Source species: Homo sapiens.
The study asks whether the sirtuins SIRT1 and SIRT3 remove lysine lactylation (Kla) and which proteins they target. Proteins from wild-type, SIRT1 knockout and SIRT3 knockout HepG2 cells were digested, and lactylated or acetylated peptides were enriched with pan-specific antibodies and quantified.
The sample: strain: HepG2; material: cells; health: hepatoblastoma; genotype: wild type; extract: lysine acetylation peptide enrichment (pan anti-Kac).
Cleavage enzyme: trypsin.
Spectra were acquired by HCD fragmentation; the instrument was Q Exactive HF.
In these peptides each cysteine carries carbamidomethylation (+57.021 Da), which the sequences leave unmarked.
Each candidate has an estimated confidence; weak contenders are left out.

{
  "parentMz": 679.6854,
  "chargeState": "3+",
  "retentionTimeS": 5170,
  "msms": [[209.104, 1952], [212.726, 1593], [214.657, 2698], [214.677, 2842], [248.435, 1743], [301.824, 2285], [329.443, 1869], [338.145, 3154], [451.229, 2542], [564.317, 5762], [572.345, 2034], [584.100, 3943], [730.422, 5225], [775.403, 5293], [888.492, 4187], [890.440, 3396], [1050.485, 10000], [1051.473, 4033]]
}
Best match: AHEILPNLVCCSAK(ac)NLR
Match confidence: 99%
Theoretical neutral mass: 2036.0296 Da
Mass error: +2.4 ppm
Bond coverage: 10 of 16
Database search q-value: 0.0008
From protein: T-complex protein 1 subunit theta (CCT8, P50990)
Organism: Homo sapiens
Measured neutral mass: 2036.034 Da
Residues the ladder does not order: A1-H2, P6-N7, S12-A13, K14-R17
Peak annotations:
  572.345 y_4
  730.422 y_6
  890.440 y_7
  1050.485 y_8
  209.104 b_2
  338.145 b_3
  451.229 b_4
  564.317 b_5
  775.403 b_7
  888.492 b_8